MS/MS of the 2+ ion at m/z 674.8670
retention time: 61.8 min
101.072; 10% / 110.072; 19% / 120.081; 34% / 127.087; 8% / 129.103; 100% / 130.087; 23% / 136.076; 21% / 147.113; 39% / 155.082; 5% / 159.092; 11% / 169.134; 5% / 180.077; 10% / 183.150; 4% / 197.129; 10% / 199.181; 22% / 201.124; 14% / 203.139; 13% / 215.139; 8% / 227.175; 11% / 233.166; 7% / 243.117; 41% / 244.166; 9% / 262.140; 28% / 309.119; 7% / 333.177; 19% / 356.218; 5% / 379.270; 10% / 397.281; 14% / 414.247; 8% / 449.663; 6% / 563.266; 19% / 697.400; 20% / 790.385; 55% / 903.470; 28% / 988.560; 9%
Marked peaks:
  147.113 y1 +K
  262.140 y2 +D
  333.177 y3 +A
  414.247 b3 +(cam)-RSL
  790.385 b6 +FND
  903.470 b7 +L
  129.103 y1-H2O
  130.087 y1-NH3
  120.081 Imm-F
Suggested sequence: (cam)-RSLFNDLIADK
Chance of being right: 70%
Other contenders: anything else (confidence 30%)
Measured neutral mass: 1347.719 Da

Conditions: Taxonomy: Equus caballus. The sample: material: synovial fluid; extract: ProteoMiner depleted. Protein cleavage by trypsin. These spectra were measured on Q Exactive.